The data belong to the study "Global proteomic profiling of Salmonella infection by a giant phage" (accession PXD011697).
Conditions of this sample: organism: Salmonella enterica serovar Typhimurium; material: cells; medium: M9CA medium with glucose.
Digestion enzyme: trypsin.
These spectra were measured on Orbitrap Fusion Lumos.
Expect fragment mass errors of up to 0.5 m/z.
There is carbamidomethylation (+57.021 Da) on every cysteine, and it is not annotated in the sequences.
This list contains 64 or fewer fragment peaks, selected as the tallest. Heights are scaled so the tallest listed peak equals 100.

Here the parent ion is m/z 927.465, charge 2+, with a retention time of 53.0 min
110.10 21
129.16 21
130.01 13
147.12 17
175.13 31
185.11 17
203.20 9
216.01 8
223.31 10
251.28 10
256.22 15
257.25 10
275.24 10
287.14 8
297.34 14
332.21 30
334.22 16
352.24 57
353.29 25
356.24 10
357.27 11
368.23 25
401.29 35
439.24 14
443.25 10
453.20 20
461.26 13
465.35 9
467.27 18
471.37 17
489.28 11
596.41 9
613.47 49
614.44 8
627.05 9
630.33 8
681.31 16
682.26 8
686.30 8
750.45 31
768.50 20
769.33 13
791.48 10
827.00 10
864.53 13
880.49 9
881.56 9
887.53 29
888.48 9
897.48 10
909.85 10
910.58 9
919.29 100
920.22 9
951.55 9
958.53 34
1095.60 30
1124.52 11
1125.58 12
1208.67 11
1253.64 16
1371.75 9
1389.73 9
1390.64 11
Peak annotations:
147.12: y1
275.24: y3
332.21: y4
461.26: y5
681.31: y7
768.50: y8
881.56: y9
1124.52: y11
627.05: y12++
203.20: b2
489.28: b6
129.16: y1-H2O
443.25: y5-H2O
185.11: b2-H2O
256.22: b3-H2O
471.37: b6-H2O
175.13: a2
919.29: precursor-NH3++
682.26: y7 isotope
Plausible peptides:
  TTASGAIKDQISGYEGGAK, 99%
Modifications: none
Elemental formula: C78H128N22O30
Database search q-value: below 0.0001
Neutral mass: 1852.915 Da